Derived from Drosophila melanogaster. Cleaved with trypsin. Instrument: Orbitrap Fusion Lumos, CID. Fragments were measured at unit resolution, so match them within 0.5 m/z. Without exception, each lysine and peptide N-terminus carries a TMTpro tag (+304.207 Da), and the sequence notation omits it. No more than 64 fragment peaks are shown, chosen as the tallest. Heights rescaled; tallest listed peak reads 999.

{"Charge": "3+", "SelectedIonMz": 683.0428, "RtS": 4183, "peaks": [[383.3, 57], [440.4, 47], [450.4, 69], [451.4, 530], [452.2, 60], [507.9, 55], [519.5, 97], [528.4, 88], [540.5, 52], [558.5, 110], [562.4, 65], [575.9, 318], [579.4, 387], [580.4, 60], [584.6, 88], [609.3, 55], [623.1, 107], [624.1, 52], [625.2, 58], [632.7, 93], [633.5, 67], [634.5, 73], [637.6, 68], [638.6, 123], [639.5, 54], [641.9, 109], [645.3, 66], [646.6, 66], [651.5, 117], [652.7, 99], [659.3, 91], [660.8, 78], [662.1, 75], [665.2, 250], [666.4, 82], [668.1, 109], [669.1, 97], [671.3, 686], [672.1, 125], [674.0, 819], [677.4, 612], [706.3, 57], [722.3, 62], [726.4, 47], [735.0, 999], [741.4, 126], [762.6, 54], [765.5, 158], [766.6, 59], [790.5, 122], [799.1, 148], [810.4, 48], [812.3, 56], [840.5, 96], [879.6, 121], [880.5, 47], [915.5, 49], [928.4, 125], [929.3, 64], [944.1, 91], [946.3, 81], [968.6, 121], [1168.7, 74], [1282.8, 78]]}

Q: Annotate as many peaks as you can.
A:
m/z 735.0: b(10)^2
m/z 677.4: p-18^3
m/z 451.4: y(1)
m/z 579.4: y(2)
m/z 575.9: b(8)-18^2
m/z 765.5: y(3)
m/z 799.1: b(11)^2
m/z 741.4: b(4)
m/z 790.5: y(11)^2
m/z 968.6: b(6)
m/z 879.6: y(4)
m/z 641.9: b(9)^2
m/z 519.5: b(7)-18^2
m/z 840.5: b(5)
m/z 584.6: b(8)^2
m/z 528.4: b(7)^2
m/z 1282.8: b(9)
m/z 1168.7: b(8)
m/z 562.4: y(2)-17
m/z 580.4: y(2) M+1
m/z 452.2: y(1) M+1
m/z 766.6: y(3) M+1
m/z 383.3: y(3)^2
m/z 540.5: y(6)^2
m/z 880.5: y(4) M+1

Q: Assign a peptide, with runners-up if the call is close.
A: YSEGVQSLNWQK - secure, 99%